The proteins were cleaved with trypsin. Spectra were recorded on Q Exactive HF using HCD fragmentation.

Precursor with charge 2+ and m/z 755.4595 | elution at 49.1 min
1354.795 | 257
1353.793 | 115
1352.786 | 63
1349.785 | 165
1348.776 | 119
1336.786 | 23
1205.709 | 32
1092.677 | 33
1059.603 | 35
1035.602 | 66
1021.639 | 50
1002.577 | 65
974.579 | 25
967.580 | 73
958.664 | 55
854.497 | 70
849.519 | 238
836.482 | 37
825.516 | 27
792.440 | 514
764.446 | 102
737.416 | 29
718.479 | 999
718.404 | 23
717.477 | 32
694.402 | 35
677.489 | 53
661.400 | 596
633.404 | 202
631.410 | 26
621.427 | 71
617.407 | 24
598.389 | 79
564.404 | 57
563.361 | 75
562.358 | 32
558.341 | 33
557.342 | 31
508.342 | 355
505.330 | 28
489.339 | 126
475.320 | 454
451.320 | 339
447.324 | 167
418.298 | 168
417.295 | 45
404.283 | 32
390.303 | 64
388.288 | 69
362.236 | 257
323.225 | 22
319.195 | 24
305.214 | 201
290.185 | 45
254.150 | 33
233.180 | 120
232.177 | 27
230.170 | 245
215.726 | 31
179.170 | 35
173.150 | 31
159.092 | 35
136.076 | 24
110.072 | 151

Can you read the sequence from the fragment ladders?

A neutral mass of 1508.904 Da follows from the precursor at m/z 755.4595 with charge 2+.

y series | from C-terminus | start H2O + H+ (19.018):
y1 451.320: +432.302 = K(+304.21)
y2 508.342: +57.022 = G
y3 621.427: +113.085 = L/I
y4 718.479: +97.052 = P
y5 849.519: +131.040 = M
y6 1035.602: +186.083 = W
Going from the last y ion to the whole peptide (MH+): 474.31 = tentatively A + V, or G + L/I, after taking off the terminal +304.21, order unknown

b fragments, read from the N-terminus, starting with one proton (1.007):
b1 362.236: +361.229 = G with the terminal +304.21
b2 475.320: +113.084 = L/I
b3 661.400: +186.080 = W
b4 792.440: +131.040 = M
b6 1002.577: +210.137 = tentatively L/I + P, order unknown
b7 1059.603: +57.026 = G
The whole peptide (MH+ - H2O) lies 432.30 above the last b ion, matching K(+304.21)

Peptide: [TMTpro]-GLWMPLGK[TMTpro] | calculated mass: 1508.903 Da. The ladders do not distinguish L from I.

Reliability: 99%
Fragment ions: 718.48 -> y4, 661.40 -> b3, 792.44 -> b4, 475.32 -> b2, 508.34 -> y2, 451.32 -> y1, 362.24 -> b1, 849.52 -> y5, 633.40 -> a3, 305.21 -> whole tag, 447.32 -> a2, 764.45 -> a4, 621.43 -> y3, 1035.60 -> y6, 1002.58 -> b6, 1059.60 -> b7, 159.09 -> imm W, 974.58 -> a6